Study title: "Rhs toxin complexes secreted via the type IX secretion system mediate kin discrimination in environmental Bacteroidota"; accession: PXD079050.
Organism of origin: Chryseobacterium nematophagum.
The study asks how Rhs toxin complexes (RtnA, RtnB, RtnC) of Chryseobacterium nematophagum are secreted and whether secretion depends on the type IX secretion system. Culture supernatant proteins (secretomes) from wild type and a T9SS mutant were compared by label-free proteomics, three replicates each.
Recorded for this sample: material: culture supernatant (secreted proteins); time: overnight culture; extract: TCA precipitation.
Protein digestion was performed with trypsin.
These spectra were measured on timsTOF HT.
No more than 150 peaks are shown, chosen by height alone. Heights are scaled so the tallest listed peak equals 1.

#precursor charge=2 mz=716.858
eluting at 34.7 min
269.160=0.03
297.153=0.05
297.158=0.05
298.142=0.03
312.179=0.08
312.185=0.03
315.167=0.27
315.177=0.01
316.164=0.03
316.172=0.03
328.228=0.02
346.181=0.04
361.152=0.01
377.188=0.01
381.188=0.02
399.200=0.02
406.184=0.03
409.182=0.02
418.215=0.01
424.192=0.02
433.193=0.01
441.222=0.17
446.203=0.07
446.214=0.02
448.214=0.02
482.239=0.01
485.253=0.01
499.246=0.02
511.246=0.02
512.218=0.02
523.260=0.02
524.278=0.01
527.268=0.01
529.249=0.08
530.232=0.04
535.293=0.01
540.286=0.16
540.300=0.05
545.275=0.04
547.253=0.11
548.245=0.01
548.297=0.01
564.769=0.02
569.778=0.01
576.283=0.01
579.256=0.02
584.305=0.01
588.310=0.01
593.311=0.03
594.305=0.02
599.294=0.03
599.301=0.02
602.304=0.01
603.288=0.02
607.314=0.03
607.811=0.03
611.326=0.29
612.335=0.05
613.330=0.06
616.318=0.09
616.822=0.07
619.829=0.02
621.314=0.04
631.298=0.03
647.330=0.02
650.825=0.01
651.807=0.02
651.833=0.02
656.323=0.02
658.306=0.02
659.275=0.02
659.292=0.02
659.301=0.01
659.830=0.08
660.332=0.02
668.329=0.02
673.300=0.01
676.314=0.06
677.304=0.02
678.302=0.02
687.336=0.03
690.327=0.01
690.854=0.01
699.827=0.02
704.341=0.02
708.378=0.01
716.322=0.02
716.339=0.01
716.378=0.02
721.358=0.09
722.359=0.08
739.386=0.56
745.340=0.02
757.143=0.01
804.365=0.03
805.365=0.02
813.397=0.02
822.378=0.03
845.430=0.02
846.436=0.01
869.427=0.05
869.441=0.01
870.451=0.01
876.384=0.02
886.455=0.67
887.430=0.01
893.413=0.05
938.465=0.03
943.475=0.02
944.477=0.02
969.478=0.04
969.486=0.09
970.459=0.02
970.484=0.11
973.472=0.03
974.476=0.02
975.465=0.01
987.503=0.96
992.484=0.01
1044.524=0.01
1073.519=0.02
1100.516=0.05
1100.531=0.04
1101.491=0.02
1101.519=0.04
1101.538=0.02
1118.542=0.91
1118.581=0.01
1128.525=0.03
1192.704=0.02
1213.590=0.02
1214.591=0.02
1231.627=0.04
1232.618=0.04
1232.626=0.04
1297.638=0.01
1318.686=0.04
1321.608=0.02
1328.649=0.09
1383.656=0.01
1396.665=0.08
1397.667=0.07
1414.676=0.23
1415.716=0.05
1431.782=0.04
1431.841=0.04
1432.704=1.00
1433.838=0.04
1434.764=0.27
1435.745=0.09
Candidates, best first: {"NSLMTFQAVEHR": "very strong"}
Modified residues: none | Molecular formula: C61H97N19O19S | Monoisotopic mass: 1431.6929 Da | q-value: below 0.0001 | Source protein: UDP-N-acetylmuramoylalanine--D-glutamate ligase (murD, A0A3M7LGJ2) | Measured neutral mass: 1431.701 Da | Stretches of unproven order: H11-R12
Matched peaks:
mz,ion
297.158,b3-H2O
298.142,b3-NH3
312.179,y2
315.167,b3
316.172,b3 M+1
346.181,int(LMT)
418.215,a4
424.192,y3-NH3
441.222,y3
446.203,b4
485.253,y8-H2O++
523.260,y4-NH3
529.249,b5-H2O
530.232,b5-NH3
540.286,y4
547.253,b5
593.311,y5-H2O
594.305,y5-NH3
607.314,y10-H2O++
607.811,y10-NH3++
611.326,y5
616.318,y10++
616.822,y10++ M+1
650.825,y11-H2O++
659.830,y11++
660.332,y11++ M+1
676.314,b6-H2O
677.304,b6-NH3
739.386,y6
804.365,b7-H2O
805.365,b7-H2O M+1
822.378,b7
869.427,y7-NH3
876.384,b8-NH3
886.455,y7
893.413,b8
969.486,y8-H2O
970.484,y8-NH3
975.465,b9-NH3
987.503,y8
992.484,b9
1100.531,y9-H2O
1101.538,y9-H2O M+1
1118.542,y9
1214.591,y10-NH3
1231.627,y10
1232.626,y10 M+1
1432.704,precursor